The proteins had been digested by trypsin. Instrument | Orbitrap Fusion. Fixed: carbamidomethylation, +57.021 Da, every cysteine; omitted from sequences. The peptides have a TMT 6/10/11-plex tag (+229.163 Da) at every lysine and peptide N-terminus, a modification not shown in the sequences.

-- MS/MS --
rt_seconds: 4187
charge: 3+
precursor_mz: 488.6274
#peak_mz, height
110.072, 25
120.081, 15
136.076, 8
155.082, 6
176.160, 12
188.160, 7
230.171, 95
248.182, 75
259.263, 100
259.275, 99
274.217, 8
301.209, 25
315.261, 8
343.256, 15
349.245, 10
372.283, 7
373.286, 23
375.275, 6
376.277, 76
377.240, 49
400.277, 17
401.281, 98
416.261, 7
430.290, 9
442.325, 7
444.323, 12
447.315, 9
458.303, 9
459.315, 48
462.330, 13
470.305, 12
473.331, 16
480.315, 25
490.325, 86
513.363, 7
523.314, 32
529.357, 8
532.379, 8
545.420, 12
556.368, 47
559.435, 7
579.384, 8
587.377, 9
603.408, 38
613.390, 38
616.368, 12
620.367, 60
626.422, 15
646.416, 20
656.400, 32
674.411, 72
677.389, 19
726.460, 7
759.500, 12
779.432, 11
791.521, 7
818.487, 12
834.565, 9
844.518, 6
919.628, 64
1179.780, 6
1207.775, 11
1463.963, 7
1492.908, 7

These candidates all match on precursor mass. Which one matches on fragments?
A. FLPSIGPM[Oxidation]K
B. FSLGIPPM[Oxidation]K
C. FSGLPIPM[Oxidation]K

The answer is A.

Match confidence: 0.99
Annotation: 376.277 y1+; 523.314 y2+; 620.367 y3+; 677.389 y4+; 377.240 b1+; 490.325 b2+; 587.377 b3+; 674.411 b4+; 844.518 b6+; 459.315 y2-CH4SO+; 556.368 y3-CH4SO+; 613.390 y4-CH4SO+; 656.400 b4-H2O+; 349.245 a1+; 462.330 a2+; 646.416 a4+; 120.081 imm. F; 230.171 cleaved tag